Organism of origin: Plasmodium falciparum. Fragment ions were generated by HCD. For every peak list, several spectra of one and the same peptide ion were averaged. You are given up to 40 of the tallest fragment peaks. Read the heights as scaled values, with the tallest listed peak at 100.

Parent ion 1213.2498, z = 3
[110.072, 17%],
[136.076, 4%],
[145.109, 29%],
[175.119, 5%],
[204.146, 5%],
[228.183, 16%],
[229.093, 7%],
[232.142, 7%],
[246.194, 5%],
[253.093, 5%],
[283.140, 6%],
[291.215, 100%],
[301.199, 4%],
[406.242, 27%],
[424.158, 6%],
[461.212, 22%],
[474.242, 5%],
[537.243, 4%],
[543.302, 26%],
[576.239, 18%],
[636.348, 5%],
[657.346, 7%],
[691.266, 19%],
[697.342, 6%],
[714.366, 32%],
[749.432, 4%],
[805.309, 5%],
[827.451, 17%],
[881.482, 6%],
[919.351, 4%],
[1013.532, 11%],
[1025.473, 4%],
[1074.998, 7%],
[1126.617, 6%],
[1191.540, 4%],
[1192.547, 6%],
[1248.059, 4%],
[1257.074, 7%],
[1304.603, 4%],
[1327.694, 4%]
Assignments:
110.072,Imm-H
136.076,Imm-Y
145.109,tag ion
204.146,a1
229.093,int NN
232.142,b1
253.093,int HD
291.215,y1
406.242,y2
424.158,int GNHD
461.212,b3
543.302,y3
576.239,b4
636.348,int K(+144.10)YAE
657.346,y4
691.266,b5
697.342,y5-NH3
714.366,y5
805.309,b6
827.451,y6
881.482,y12^2
919.351,b7
1013.532,y7
1074.998,b15^2
1126.617,y8
1191.540,b8
1192.547,b8 M+1
1248.059,b18-NH3^2
1304.603,b19-NH3^2
Candidates, best first:
  (+144.10)-SNDDDNNK(+144.10)NNNNNDK(+144.10)YAELWIGNHDK(+144.10) - 0.99
Modifications: an iTRAQ 4-plex tag on the N-terminus, an iTRAQ 4-plex tag on K8, an iTRAQ 4-plex tag on K15 and an iTRAQ 4-plex tag on K26 | Molecular formula: C141[13C]12H233N45[15N]4O54 | Share of listed intensity explained: 87% | Bonds covered: 17 of 25 | Order not fixed by the main ion series: N2-D3, N9-D14, Y16-E18